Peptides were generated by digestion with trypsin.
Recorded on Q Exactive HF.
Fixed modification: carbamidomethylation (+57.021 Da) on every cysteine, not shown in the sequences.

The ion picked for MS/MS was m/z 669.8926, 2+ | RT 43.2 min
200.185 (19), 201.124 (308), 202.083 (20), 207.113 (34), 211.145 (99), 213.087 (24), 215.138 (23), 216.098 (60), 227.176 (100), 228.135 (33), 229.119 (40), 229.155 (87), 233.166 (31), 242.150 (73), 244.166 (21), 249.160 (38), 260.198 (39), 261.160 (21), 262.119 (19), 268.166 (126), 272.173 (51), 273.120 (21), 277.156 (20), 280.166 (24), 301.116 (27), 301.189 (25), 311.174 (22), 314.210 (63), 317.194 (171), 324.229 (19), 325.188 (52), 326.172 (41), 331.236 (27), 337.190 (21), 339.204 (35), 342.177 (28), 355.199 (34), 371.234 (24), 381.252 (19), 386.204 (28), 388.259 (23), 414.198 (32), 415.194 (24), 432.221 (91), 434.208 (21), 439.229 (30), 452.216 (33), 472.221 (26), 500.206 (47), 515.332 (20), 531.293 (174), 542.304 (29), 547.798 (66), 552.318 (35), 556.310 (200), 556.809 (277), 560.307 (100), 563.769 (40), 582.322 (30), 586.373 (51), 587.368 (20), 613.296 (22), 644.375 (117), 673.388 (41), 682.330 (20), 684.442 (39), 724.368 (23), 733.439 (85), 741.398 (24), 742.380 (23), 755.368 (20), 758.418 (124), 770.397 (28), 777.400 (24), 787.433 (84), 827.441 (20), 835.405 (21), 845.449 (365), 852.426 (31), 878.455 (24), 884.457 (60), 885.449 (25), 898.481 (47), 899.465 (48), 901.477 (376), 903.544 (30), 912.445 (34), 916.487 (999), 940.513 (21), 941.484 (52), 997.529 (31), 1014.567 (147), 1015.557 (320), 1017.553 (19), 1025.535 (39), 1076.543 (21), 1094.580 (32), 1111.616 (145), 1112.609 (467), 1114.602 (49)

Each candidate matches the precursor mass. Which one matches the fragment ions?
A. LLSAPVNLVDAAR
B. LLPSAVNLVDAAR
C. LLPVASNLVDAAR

Choice C (LLPVASNLVDAAR). Matched b and y ions: 9 for A, 10 for B and 12 for C.

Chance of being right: 99%
Marked peaks: y3 at 317.194 | y4 at 432.221 | y5 at 531.293 | y6 at 644.375 | y7 at 758.418 | y8 at 845.449 | y9 at 916.487 | y10 at 1015.557 | y11 at 1112.609 | y11++ at 556.809 | b2 at 227.176 | b3 at 324.229 | y4-NH3 at 415.194 | y7-NH3 at 741.398 | y8-H2O at 827.441 | y9-H2O at 898.481 | y9-NH3 at 899.465 | y11-H2O++ at 547.798 | internal-SN at 202.083 | internal-LP at 211.145 | internal-NL at 228.135 | internal-PVA at 268.166 | internal-ASN at 273.120 | internal-PVAS at 355.199 | internal-LPVA at 381.252 | internal-ASNL at 386.204 | internal-PVASNL at 582.322